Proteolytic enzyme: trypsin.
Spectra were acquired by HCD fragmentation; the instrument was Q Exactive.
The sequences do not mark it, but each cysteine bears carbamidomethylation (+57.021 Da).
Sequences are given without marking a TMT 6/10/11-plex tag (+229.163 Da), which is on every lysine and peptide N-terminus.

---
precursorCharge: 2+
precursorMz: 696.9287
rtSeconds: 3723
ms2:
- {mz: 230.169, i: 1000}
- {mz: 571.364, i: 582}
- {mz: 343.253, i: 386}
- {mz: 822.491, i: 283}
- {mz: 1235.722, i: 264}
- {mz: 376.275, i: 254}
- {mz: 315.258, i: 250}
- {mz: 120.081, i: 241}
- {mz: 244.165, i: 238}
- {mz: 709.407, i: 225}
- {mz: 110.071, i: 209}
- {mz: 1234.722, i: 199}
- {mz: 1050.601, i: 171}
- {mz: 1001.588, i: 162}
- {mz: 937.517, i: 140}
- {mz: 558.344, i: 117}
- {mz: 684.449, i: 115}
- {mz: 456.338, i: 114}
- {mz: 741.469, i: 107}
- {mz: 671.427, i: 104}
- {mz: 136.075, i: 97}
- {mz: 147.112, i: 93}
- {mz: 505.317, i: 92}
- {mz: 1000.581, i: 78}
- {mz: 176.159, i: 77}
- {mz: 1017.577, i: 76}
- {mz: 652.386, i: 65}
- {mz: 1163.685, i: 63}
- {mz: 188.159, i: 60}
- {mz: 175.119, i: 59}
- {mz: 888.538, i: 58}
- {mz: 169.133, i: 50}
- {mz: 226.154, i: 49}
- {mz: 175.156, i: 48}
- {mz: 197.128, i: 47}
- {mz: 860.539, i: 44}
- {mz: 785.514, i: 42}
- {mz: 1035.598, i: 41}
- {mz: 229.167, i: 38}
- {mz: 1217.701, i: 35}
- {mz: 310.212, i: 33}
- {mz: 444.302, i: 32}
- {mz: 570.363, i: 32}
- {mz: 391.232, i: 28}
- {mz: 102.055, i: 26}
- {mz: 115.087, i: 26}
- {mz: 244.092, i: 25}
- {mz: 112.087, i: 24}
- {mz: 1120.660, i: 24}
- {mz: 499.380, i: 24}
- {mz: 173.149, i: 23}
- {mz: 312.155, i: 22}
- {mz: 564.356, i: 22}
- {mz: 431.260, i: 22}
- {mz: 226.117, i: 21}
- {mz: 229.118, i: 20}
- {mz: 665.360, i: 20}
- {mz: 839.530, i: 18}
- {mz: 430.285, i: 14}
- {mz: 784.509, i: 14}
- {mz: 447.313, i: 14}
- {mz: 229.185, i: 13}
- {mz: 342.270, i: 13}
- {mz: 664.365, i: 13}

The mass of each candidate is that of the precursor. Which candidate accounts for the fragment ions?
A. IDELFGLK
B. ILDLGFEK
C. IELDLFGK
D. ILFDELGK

B fits best.

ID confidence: high
Assignments: [(230.169, "tag ion"), (571.364, "b3"), (343.253, "b1"), (822.491, "y5"), (376.275, "y1"), (315.258, "a1"), (120.081, "F immonium"), (709.407, "y4"), (1050.601, "y7"), (937.517, "y6"), (684.449, "b4"), (456.338, "b2"), (741.469, "b5"), (505.317, "y2"), (1017.577, "b7"), (652.386, "y3"), (888.538, "b6"), (860.539, "a6"), (102.055, "E immonium"), (229.118, "int. LD")]